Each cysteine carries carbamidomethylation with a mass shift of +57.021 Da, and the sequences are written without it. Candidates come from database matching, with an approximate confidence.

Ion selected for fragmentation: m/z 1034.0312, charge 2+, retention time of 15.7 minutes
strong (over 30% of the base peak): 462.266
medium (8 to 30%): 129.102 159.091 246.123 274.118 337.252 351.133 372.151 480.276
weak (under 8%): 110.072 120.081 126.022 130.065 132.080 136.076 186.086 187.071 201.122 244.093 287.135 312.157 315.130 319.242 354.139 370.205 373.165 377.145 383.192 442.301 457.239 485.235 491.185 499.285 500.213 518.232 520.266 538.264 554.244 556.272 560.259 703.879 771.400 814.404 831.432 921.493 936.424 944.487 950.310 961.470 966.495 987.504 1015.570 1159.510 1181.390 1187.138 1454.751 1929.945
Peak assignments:
187.071: b2 +DA
244.093: b3 +G
315.130: b4 +A
372.151: b5 +G
485.235: b6 +I
556.272: b7 +A
354.139: b5-H2O
538.264: b7-H2O
287.135: a4
457.239: a6
120.081: immonium F
136.076: immonium Y
159.091: immonium W
Candidate: DAGAGIALNDNFVKLISWY
Match probability: 90%
Mods: none | Chemical formula: C96H143N23O28 | Calculated monoisotopic mass: 2066.0473 Da | Precursor mass error: +0.3 ppm | Order taken from the database: D1-A2, L8-Y19

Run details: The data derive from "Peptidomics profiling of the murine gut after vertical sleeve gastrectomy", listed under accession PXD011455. Source species: Mus musculus. Recorded for this sample: extract: 80% acetonitrile supernatant, HLB solid phase extraction, reduced and alkylated peptides. No digest: the peptides were measured without adding a protease. Spectrometer: Q Exactive.